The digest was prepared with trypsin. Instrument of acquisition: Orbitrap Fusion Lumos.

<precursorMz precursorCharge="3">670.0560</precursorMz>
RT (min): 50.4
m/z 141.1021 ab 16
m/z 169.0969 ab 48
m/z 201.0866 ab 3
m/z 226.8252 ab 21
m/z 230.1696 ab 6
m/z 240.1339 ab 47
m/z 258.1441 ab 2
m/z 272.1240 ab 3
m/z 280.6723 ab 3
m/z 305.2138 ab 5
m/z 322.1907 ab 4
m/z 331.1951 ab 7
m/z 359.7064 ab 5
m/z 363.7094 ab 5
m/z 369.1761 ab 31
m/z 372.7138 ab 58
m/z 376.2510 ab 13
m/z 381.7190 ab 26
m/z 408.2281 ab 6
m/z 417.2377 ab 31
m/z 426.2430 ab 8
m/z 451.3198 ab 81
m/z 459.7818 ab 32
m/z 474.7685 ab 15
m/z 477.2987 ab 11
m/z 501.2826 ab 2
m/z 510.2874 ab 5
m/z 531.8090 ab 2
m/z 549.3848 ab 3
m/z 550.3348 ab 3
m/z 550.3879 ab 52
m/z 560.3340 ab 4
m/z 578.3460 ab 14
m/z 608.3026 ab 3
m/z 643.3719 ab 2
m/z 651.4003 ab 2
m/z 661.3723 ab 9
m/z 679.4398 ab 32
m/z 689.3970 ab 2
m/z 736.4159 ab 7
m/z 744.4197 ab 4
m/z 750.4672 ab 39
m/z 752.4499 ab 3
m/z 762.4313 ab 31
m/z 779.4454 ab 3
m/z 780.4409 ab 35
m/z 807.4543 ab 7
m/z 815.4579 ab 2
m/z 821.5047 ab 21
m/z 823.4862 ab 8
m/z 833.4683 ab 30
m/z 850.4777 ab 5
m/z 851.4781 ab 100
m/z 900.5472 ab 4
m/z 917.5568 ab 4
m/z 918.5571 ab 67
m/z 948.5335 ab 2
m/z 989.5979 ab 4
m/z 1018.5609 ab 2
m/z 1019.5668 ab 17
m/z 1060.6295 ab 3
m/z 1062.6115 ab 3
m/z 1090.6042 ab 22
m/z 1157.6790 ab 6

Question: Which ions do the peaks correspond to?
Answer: y1 +K[TMTpro] at 451.32, y2 +V at 550.39, y4 +AE at 750.47, y5 +A at 821.50, y6 +P at 918.56, y6(2+) at 459.78, y7 +A at 989.60, y8 +A at 1060.63, y9 +P at 1157.68, b1 +[TMTpro]-A at 376.25, b2 +T at 477.30, b3 +T at 578.35, b5 +TT at 780.44, b6 +A at 851.48, b7 +P at 948.53, b8 +A at 1019.57, b9 +A at 1090.60, y6-H2O at 900.55, b3-H2O at 560.33, b5-H2O at 762.43, b6-H2O at 833.47, a5 at 752.45, a6 at 823.49, a9 at 1062.61, AP-CO internal at 141.10, AP internal at 169.10, AE internal at 201.09, APA internal at 240.13, AAE internal at 272.12, PAAE internal at 369.18, cleaved tag at 305.21

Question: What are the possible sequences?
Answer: [TMTpro]-ATTTTAPAAPAAEVK[TMTpro] (prob. 99%)

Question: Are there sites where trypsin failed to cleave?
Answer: Zero missed sites.

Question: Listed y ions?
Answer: y1, y2, y4, y5, y6, y7, y8 and y9.

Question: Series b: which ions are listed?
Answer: b1, b2, b3, b5, b6, b7, b8 and b9.

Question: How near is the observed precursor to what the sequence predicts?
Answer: Calculated m/z 670.0572 implies an error of -1.8 ppm.